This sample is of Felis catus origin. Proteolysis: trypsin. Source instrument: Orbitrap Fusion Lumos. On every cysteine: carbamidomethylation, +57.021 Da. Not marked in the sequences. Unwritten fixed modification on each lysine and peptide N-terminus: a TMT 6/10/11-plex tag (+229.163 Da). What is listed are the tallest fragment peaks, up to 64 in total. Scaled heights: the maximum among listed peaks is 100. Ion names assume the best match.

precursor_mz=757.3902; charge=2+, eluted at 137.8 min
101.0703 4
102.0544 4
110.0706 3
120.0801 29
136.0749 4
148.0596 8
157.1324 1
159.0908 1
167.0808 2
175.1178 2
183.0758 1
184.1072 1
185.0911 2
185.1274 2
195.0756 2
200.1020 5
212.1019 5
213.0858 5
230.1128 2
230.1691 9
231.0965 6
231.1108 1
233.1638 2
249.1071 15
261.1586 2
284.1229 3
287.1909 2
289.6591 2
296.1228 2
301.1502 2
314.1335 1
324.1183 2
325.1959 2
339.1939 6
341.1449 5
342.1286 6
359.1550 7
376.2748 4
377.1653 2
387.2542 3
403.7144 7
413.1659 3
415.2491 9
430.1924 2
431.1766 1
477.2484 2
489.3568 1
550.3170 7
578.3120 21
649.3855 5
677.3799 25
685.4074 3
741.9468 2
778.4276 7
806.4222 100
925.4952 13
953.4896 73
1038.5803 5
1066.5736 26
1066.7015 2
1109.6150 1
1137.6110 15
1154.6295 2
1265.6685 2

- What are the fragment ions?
  101.0703,Q immonium
102.0544,E immonium
120.0801,F immonium
136.0749,Y immonium
148.0596,y1
157.1324,LA-CO internal
185.1274,LA internal
200.1020,AQ internal
212.1019,QT-H2O internal
230.1128,QT internal
230.1691,tag ion
231.0965,y2-H2O
233.1638,FL-CO internal
249.1071,y2
261.1586,FL internal
287.1909,b1
301.1502,AQT internal
359.1550,y3-H2O
377.1653,y3
387.2542,a2
415.2491,b2
430.1924,y4-H2O
431.1766,y4-NH3
550.3170,a3
578.3120,b3
649.3855,a4
677.3799,b4
778.4276,a5
806.4222,b5
925.4952,a6
953.4896,b6
1038.5803,a7
1066.5736,b7
1109.6150,a8
1137.6110,b8
1265.6685,b9

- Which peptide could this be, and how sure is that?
  1) GQYVEFLAQTE, 99%

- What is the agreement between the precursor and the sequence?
  Taking 757.3904 as the calculated m/z, the error equals -0.3 ppm.

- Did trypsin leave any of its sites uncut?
  No.

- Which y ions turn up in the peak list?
  y1, y2 and y3.

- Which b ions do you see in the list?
  b1, b2, b3, b4, b5, b6, b7, b8 and b9.